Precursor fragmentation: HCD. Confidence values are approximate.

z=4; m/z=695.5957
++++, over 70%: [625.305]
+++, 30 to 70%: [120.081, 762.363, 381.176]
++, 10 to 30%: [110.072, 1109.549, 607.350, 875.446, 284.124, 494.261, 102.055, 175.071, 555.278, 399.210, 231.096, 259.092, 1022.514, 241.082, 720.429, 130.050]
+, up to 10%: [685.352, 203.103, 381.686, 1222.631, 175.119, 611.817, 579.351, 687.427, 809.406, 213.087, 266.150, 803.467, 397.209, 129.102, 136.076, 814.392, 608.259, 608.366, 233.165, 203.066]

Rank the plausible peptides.
DSPPADLLLTEEEFLSFLHPEHSR
Probability correct: 0.99

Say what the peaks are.
175.119 [y_1 +R] | 399.210 [y_3 +HS] | 625.305 [y_5 +PE] | 762.363 [y_6 +H] | 381.686 [y_6²⁺] | 875.446 [y_7 +L] | 1022.514 [y_8 +F] | 1109.549 [y_9 +S] | 555.278 [y_9²⁺] | 1222.631 [y_10 +L] | 611.817 [y_10²⁺] | 685.352 [y_11²⁺ +F] | 814.392 [y_13²⁺ +EE] | 203.066 [b_2 +DS] | 809.406 [b_8] | 175.071 [a_2] | 203.103 [internal TE-CO] | 213.087 [internal TE-H2O] | 231.096 [internal TE] | 241.082 [internal EE-H2O] | 259.092 [internal EE] | 266.150 [internal PPA] | 284.124 [internal PAD] | 381.176 [internal PPAD] | 397.209 [internal PADL] | 494.261 [internal PPADL] | 102.055 [E immonium] | 110.072 [H immonium] | 120.081 [F immonium]

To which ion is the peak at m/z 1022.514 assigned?
The ion y_8 gives the peak at m/z 1022.514; it corresponds to the last 8 residues (FLHPEHSR), charge 1+.

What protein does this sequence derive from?
45 kDa calcium-binding protein (SDF4, Q9BRK5), residues 208 to 231.

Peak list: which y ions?
y1, y3, y5, y6, y7, y8, y9, y10, y11 and y13.